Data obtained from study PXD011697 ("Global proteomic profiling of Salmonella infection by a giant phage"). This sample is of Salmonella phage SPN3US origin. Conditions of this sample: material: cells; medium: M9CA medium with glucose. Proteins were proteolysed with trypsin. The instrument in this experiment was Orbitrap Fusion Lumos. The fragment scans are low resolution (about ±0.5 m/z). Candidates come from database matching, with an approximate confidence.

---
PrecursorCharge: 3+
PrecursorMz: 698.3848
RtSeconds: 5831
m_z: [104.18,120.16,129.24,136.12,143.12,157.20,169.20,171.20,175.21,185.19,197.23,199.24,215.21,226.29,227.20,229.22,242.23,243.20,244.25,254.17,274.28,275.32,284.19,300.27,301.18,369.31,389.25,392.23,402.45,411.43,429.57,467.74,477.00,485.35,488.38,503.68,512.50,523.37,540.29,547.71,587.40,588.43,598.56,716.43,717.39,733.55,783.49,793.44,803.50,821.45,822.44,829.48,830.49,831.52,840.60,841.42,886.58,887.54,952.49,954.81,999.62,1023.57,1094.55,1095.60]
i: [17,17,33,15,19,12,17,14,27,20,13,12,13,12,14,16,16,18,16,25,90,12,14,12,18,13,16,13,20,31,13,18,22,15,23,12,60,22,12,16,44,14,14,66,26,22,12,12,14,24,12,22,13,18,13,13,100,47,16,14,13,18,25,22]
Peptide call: VPVINPNSMAALGIEVVDVR 99%
Modifications: none | Intensity explained: 55% | Backbone bonds with an ion: 14 of 19 | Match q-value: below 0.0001 | Observed mass: 2092.133 Da
Ion assignments: 175.21 -> y_1; 274.28 -> y_2; 389.25 -> y_3; 488.38 -> y_4; 587.40 -> y_5; 716.43 -> y_6; 829.48 -> y_7; 886.58 -> y_8; 999.62 -> y_9; 197.23 -> b_2; 523.37 -> b_5; 821.45 -> b_8; 411.43 -> b_8^2; 952.49 -> b_9; 1023.57 -> b_10; 512.50 -> b_10^2; 1094.55 -> b_11; 169.20 -> a_2; 803.50 -> b_8-H2O or b_16^2; 104.18 -> M immonium; 588.43 -> y_5+i; 822.44 -> b_8+i; 830.49 -> y_7+i; 887.54 -> y_8+i; 1095.60 -> b_11+i